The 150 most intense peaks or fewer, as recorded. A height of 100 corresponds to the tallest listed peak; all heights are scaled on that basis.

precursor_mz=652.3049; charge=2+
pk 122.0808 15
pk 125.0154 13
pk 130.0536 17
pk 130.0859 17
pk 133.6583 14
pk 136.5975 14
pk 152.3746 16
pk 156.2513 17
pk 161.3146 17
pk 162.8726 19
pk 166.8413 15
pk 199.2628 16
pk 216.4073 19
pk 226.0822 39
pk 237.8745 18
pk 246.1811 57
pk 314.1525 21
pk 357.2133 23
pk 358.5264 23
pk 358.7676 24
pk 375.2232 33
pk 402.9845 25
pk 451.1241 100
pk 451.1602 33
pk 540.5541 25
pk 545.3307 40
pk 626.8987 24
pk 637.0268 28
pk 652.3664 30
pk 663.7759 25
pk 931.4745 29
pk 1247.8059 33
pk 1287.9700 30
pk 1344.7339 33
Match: ENEEQEAVEVK (90%)
Theoretical neutral mass: 1302.5939 Da
Precursor error: +1.0 ppm
Share of listed intensity explained: 26%
Cleavages seen: 4 of 10
Precursor neutral mass: 1302.595 Da
Order not shown by the fragments: E1-E3, E4-E6, A7-V8, V10-K11
Peak assignments: 130.0859 (y1-NH3) | 226.0822 (b2-H2O) | 246.1811 (y2) | 357.2133 (y3-H2O) | 375.2232 (y3) | 545.3307 (y5) | 931.4745 (y8)

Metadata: Taxonomy: Arabidopsis thaliana. Co-immunoprecipitation with anti-YFP beads coupled to shotgun proteomics was used to identify proteins bound to the plastid protein MKIP1 in Arabidopsis lines expressing MKIP1-YFP, with untransformed wild-type (Col-0) plants as controls. Three independent experiments with multiple replicate plants were analysed separately. The proteins were cleaved with trypsin. Which instrument? Q Exactive. The peak lists were processed by MaxQuant, which moves fragments of known charge to their 1+ m/z.